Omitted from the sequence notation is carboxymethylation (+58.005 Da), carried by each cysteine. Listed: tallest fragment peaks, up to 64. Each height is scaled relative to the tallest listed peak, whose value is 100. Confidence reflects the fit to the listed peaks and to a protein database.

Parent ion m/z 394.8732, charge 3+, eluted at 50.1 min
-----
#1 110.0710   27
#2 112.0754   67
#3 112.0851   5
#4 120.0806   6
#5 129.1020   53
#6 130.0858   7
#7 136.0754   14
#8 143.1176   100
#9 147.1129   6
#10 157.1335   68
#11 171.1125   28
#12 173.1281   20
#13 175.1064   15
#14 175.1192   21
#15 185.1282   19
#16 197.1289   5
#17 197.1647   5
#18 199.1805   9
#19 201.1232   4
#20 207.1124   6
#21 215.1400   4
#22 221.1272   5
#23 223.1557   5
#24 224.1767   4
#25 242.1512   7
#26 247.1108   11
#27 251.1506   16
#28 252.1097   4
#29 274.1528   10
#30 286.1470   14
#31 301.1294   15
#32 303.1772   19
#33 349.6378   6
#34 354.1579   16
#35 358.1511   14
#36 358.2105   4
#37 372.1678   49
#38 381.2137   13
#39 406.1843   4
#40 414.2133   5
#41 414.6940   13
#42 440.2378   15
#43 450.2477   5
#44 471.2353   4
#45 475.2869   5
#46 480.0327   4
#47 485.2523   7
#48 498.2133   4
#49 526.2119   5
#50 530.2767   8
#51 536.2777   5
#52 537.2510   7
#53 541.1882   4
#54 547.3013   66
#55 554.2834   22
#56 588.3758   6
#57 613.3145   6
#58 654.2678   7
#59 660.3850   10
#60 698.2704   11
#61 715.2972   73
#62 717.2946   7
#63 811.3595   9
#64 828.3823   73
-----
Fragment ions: 110.0710 is imm. H, 143.1176 is a2, 157.1335 is internal-AI-28, 171.1125 is b2, 175.1192 is y1, 185.1282 is internal-AI, 242.1512 is b3, 252.1097 is internal-NH, 303.1772 is y2, 349.6378 is y5-17^2, 358.1511 is y5^2, 406.1843 is y6-17^2, 414.6940 is y6^2, 440.2378 is y3, 471.2353 is y7^2, 526.2119 is internal-LCNH, 537.2510 is y4-17, 541.1882 is internal-CNHQ, 554.2834 is y4, 698.2704 is y5-17, 715.2972 is y5, 811.3595 is y6-17, 828.3823 is y6
Top candidate: AVAILCNHQR - 99%
Formula: C49H83N17O15S
Mass error: +0.2 ppm
Share of listed intensity explained: 51%
Bonds covered: 8 of 9
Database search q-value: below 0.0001
Source protein: DNA topoisomerase 1 (TOP1, P11387)
Residues: 625-634
Taxon: Homo sapiens

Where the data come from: Organism of origin: Homo sapiens. Sample conditions: material: immortalized podocytes, streptavidin pulldown. The sample was digested using trypsin. Acquisition was done on Orbitrap Fusion.